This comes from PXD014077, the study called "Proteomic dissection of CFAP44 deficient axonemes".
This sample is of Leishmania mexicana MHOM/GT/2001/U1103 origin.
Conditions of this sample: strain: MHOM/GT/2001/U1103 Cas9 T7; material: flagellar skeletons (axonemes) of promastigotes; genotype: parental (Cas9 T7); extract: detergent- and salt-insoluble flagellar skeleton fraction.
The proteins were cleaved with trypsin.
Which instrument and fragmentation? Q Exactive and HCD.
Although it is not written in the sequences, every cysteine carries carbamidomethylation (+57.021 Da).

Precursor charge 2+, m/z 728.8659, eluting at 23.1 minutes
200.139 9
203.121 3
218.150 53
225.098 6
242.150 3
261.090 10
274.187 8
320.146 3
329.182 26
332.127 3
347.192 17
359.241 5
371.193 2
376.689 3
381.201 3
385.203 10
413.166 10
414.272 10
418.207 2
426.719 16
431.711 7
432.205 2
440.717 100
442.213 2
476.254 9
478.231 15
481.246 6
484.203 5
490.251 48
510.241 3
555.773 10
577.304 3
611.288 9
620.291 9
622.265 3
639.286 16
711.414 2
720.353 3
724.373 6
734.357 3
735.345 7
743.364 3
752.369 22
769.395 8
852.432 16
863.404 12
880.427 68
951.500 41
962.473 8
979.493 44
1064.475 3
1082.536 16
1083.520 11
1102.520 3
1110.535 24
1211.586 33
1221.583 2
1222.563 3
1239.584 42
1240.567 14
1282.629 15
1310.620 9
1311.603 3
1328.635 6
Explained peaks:
y2 218.150
y3 347.192
y4 478.231
y5 577.304
b2 225.098
b3 381.201
b4 510.241
b5 639.286
b6 752.369
b6++ 376.689
b7 880.427
b7++ 440.717
b8 979.493
b8++ 490.251
b9 1110.535
b9++ 555.773
b10 1239.584
b10++ 620.291
b11 1310.620
y2-H2O 200.139
y3-H2O 329.182
b5-NH3 622.265
b6-H2O 734.357
b6-NH3 735.345
b7-NH3 863.404
b7-H2O++ 431.711
b7-NH3++ 432.205
b8-NH3 962.473
b8-H2O++ 481.246
b10-H2O 1221.583
b10-NH3 1222.563
b10-H2O++ 611.288
a6 724.373
a7 852.432
a8 951.500
a9 1082.536
a10 1211.586
a11 1282.629
prec-NH3++ 720.353
internal LQ 242.150
internal ME 261.090
internal MEA 332.127
internal ELQ 371.193
What it could be:
* HSREELQVMEAK (0.99)
Calculated mass: 1455.7140 Da; Error: +2.2 ppm; Bonds covered: 10 of 11; From protein: Paraflagellar rod protein (LMXM_07_0310, E9AL41); Residues: 781-792; Residues whose order the peaks leave open: H1-S2